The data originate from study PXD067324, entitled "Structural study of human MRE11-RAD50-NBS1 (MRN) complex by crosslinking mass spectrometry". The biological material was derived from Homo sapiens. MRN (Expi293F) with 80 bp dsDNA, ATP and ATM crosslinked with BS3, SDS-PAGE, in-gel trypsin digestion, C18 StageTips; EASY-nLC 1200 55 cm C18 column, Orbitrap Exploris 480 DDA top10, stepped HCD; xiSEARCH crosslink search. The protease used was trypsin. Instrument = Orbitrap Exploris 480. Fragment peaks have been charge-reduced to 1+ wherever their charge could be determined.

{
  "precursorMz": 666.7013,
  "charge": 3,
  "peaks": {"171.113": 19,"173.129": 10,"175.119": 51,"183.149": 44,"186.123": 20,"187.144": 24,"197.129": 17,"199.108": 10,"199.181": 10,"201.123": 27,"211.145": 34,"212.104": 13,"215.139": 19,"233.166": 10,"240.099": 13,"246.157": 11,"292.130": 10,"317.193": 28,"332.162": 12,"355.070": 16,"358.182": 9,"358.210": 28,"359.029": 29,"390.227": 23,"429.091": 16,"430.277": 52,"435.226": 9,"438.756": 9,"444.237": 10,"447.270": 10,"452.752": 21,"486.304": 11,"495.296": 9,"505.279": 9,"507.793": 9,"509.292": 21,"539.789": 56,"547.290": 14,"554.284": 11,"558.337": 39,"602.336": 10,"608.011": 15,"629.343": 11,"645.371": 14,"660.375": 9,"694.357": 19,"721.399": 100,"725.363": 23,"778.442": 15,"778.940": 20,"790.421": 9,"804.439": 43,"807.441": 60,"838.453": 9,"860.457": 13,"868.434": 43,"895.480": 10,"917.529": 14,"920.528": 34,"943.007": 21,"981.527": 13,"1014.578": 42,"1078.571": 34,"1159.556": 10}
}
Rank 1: IPTYK[Carbamidomethyl]FLPLM[Oxidation]YQLAAR
Posterior probability: 70%
Labelled peaks: 175.12 is y1; 246.16 is y2; 317.19 is y3; 430.28 is y4; 558.34 is y5; 721.40 is y6; 868.43 is y7; 981.53 is y8; 1078.57 is y9; 539.79 is y9++; 943.01 is y15++; 211.15 is b2; 660.38 is b5; 807.44 is b6; 920.53 is b7; 509.29 is b8++; 804.44 is y7-CH4SO; 1014.58 is y9-CH4SO; 507.79 is y9-CH4SO++; 790.42 is b6-NH3; 183.15 is a2; 645.37 is p-CH4SO+++; 171.11 is int(PT-CO); 199.11 is int(PT); 292.13 is int(YQ); 358.18 is int(PLM[Oxidation]); 358.21 is int(FLP); 547.29 is int(PTYK[Carbamidomethyl]); 694.36 is int(PTYK[Carbamidomethyl]F)